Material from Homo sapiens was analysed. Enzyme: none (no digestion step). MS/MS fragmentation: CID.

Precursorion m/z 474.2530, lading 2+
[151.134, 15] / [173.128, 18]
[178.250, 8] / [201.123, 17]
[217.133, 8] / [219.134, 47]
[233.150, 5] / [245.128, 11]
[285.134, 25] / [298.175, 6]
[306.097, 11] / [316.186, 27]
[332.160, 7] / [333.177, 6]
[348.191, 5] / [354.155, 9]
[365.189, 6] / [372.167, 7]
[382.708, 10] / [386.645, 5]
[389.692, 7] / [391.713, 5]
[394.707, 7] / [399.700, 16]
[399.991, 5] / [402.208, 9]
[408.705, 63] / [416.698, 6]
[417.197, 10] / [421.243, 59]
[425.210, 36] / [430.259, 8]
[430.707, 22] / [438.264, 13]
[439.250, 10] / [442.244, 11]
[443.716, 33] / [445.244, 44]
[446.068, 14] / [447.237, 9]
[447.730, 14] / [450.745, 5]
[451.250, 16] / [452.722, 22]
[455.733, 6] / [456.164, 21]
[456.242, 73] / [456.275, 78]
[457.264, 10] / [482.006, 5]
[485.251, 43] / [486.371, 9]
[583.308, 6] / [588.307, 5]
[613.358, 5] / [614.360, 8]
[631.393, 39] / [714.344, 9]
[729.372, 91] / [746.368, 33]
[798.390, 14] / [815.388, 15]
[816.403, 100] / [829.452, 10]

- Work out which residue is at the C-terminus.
  Leucine or isoleucine (L/I).

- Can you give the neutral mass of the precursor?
  946.491 Da, found by subtracting 1.00728 from the m/z and multiplying the difference by 2.

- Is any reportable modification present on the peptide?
  No modification to report.

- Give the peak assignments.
  219.134 [y_2 +SL]; 285.134 [b_2 +FH]; 372.167 [b_3 +S]; 485.251 [b_4 +L]; 729.372 [b_6 +PF]; 365.189 [b_6^2]; 816.403 [b_7 +S]; 408.705 [b_7^2]; 201.123 [y_2-H2O]; 348.191 [y_3-H2O]; 445.244 [y_4-H2O]; 391.713 [y_7-H2O^2]; 354.155 [b_3-H2O]; 798.390 [b_7-H2O]; 399.700 [b_7-H2O^2]; 298.175 [SLP internal]; 332.160 [PFS internal]

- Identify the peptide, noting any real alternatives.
  FHSLPFSL
Confidence in the match: high
Close rivals: -